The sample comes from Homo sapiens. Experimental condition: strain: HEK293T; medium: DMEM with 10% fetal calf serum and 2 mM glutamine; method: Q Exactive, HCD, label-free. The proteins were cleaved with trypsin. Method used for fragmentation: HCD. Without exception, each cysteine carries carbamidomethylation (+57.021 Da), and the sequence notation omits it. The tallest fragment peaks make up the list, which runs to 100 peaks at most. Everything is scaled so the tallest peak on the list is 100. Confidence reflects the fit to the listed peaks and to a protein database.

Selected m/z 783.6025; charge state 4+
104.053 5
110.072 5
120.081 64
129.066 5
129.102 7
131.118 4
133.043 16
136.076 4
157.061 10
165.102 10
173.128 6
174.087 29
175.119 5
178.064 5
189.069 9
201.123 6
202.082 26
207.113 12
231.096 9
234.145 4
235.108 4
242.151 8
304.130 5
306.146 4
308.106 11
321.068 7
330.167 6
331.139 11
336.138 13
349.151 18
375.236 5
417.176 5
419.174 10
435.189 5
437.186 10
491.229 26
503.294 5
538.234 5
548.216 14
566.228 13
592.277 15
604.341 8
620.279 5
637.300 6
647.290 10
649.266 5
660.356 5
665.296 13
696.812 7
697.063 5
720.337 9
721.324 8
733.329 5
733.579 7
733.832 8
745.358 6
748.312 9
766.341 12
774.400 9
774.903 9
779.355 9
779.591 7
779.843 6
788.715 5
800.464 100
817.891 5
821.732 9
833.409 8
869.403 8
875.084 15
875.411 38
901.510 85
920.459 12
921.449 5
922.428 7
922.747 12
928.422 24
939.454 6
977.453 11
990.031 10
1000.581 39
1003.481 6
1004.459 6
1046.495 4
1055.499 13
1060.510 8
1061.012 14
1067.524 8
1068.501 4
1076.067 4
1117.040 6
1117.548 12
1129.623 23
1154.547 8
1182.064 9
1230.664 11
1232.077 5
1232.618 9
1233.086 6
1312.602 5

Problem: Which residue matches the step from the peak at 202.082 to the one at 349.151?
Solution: A residue mass of 147.068, that of phenylalanine (F), matches the observed gap of 147.069.

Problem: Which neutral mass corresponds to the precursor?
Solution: The m/z less the proton mass (1.00728), all multiplied by 4, is 3130.381 Da.

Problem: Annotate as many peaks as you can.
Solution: 110.072 [H immonium], 120.081 [F immonium], 129.102 [y1-H2O], 133.043 [C(cam) immonium], 174.087 [a2], 202.082 [b2], 234.145 [y2], 331.139 [b3-H2O], 349.151 [b3], 491.229 [y4], 592.277 [y5], 637.300 [y11-H2O²⁺], 720.337 [y6], 733.329 [y24⁴⁺], 733.579 [y24⁴⁺ isotope], 733.832 [y24⁴⁺ 2nd isotope], 779.355 [precursor-NH3⁴⁺], 817.891 [y14²⁺], 821.732 [y21³⁺], 833.409 [y7], 875.084 [y22³⁺], 875.411 [y22³⁺ isotope], 920.459 [y8], 928.422 [y23³⁺], 977.453 [y24³⁺], 1003.481 [y17²⁺], 1060.510 [y18²⁺], 1061.012 [y18²⁺ isotope], 1067.524 [y9], 1117.040 [y19²⁺], 1117.548 [y19²⁺ isotope], 1154.547 [y10], 1232.077 [y21²⁺]

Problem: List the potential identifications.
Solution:
* NSFCCTELNEEIKQSHSFSLQTPCSK, probability 99%